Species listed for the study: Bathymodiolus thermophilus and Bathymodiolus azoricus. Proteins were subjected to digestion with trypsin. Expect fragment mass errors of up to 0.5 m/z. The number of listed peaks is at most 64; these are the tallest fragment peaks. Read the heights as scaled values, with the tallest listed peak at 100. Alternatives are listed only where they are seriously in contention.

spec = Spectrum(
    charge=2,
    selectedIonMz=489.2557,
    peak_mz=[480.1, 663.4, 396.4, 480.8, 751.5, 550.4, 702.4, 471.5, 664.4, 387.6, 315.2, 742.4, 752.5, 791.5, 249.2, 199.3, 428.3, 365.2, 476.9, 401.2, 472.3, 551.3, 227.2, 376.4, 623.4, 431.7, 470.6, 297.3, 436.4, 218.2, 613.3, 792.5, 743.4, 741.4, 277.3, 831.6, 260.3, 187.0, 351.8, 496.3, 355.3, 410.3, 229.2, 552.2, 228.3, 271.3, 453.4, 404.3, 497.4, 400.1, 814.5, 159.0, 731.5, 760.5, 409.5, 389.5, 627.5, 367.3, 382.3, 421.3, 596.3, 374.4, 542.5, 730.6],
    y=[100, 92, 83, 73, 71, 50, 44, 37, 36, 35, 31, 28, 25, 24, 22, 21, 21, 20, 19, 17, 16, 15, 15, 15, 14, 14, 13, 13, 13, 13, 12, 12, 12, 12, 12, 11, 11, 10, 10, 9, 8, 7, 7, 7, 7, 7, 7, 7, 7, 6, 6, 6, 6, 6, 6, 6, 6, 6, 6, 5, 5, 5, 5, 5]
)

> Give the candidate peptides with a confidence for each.
1. DAQLNAFAK (99%)

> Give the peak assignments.
218.2: y(2) | 365.2: y(3) | 436.4: y(4) | 550.4: y(5) | 663.4: y(6) | 791.5: y(7) | 396.4: y(7)++ | 431.7: y(8)++ | 187.0: b(2) | 315.2: b(3) | 428.3: b(4) | 613.3: b(6) | 760.5: b(7) | 831.6: b(8) | 410.3: b(4)-H2O | 596.3: b(6)-NH3 | 742.4: b(7)-H2O | 814.5: b(8)-NH3 | 159.0: a(2) | 480.1: parent-H2O++ | 551.3: y(5) isotope | 664.4: y(6) isotope | 792.5: y(7) isotope